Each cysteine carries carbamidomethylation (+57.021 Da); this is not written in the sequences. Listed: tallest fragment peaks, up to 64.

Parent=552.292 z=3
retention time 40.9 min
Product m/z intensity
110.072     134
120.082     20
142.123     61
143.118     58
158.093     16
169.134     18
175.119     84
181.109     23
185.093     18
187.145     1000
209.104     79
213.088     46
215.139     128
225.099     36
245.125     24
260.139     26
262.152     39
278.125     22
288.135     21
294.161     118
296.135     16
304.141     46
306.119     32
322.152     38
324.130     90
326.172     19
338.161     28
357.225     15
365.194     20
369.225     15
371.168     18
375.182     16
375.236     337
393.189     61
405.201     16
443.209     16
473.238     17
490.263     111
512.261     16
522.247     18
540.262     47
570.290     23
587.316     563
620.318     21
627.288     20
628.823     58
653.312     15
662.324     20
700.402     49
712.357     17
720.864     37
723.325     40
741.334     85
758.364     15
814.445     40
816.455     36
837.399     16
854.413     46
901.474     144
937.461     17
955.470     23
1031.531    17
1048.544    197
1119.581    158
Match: TIPSHAFSNLPN[+0.9840]ISR
ID confidence: confident
Mods: deamidation on N12 | Chemical formula: C73H115N21O23 | Calculated mass: 1653.8475 Da | Explained intensity: 82% | Protein match: Thyrotropin receptor (TSHR, P16473) | Residues: 66-80 | Taxon: Homo sapiens | Order taken from the database: T1-I2, P3-S4
Fragment matches: 110.072 (imm. H), 120.082 (imm. F), 158.093 (y1-NH3), 175.119 (y1), 181.109 (HA-CO internal), 185.093 (PS internal), 187.145 (a2), 209.104 (HA internal), 213.088 (PN[+0.9840] internal), 215.139 (b2), 225.099 (SH internal), 245.125 (y2-NH3), 262.152 (y2), 278.125 (SHA-H2O internal), 294.161 (y5^2), 296.135 (SHA internal), 304.141 (PSH-H2O internal), 322.152 (PSH internal), 326.172 (LPN[+0.9840] internal), 357.225 (y3-H2O), 375.236 (y3), 393.189 (PSHA internal), 473.238 (y4-NH3), 490.263 (y4), 570.290 (y5-NH3), 587.316 (y5), 627.288 (PSHAFS internal), 628.823 (y11^2), 700.402 (y6), 712.357 (y13-NH3^2), 720.864 (y13^2), 814.445 (y7), 901.474 (y8), 937.461 (b9-H2O), 955.470 (b9), 1048.544 (y9), 1119.581 (y10)

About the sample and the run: Sample: Homo sapiens. Protease: trypsin. These are HCD spectra.